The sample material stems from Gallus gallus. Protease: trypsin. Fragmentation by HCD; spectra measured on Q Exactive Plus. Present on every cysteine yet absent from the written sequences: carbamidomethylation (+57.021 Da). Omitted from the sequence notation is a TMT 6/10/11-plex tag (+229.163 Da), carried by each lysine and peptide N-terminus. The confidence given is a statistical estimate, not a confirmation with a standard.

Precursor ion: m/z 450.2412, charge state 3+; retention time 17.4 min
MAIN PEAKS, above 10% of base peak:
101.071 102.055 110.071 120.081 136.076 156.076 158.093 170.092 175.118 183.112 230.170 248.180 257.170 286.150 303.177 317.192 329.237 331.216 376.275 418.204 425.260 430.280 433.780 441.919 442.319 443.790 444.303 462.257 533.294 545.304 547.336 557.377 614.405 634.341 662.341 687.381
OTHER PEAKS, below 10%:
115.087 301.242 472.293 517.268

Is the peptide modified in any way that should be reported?
None.

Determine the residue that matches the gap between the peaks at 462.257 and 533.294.
A difference of 71.037 is observed; it matches alanine (A), residue mass 71.037.

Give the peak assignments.
ion	m/z
Imm-E	102.06
y1-NH3+	158.09
y1+	175.12
whole tag	230.17
y3+	317.19
y4+	430.28
b2+	462.26
b3+	533.29
y5+	545.30
a4+	634.34
b4+	662.34
y7+	687.38

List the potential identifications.
- MTAEAADIAAR - 98%

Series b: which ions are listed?
b2, b3 and b4.

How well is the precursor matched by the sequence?
Theoretical m/z = 450.2413, thus error = -0.1 ppm.

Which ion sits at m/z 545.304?
The ion observed at m/z 545.304 is y5+. It represents the last 5 residues (DIAAR), charge 1+.